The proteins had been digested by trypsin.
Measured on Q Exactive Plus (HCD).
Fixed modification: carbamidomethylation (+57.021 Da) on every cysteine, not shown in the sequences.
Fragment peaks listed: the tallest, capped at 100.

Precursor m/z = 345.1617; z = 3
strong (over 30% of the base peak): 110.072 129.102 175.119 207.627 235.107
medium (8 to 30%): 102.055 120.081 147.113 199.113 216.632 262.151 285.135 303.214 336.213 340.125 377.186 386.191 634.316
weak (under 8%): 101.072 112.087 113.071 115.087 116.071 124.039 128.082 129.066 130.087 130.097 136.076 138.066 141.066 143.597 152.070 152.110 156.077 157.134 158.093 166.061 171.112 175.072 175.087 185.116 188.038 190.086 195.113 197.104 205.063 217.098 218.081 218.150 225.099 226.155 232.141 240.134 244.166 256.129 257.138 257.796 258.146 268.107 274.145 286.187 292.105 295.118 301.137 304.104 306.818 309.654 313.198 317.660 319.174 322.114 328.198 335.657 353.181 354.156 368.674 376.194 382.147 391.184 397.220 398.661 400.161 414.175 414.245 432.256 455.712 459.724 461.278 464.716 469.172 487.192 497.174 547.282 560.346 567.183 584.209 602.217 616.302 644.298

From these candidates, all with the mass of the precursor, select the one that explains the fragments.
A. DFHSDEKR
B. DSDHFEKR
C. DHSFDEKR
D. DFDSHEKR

Final answer: A, DFHSDEKR. Totals of matched b and y ions: 14 for A, 7 for B, 11 for C and 8 for D.

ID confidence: almost certain, 99%
Peaks accounted for:
mz,ion
102.055,immonium E
110.072,immonium H
112.087,immonium R-17
120.081,immonium F
143.597,y2-17(2+)
152.110,y2(2+)
158.093,y1-17
175.119,y1
197.104,internal HS-28
207.627,y3-18(2+)
216.632,y3(2+)
225.099,internal HS
235.107,a2
240.134,internal EK-18
257.138,internal FH-28
257.796,y6(3+)
258.146,internal EK
274.145,y4(2+)
285.135,internal FH
286.187,y2-17
303.214,y2
306.818,y7(3+)
317.660,y5(2+)
322.114,internal HSD-18
340.125,internal HSD
377.186,y6-18(2+)
382.147,b3-18
386.191,y6(2+)
400.161,b3
414.245,y3-18
432.256,y3
459.724,y7(2+)
487.192,b4
547.282,y4
584.209,b5-18
602.217,b5
616.302,y5-18
634.316,y5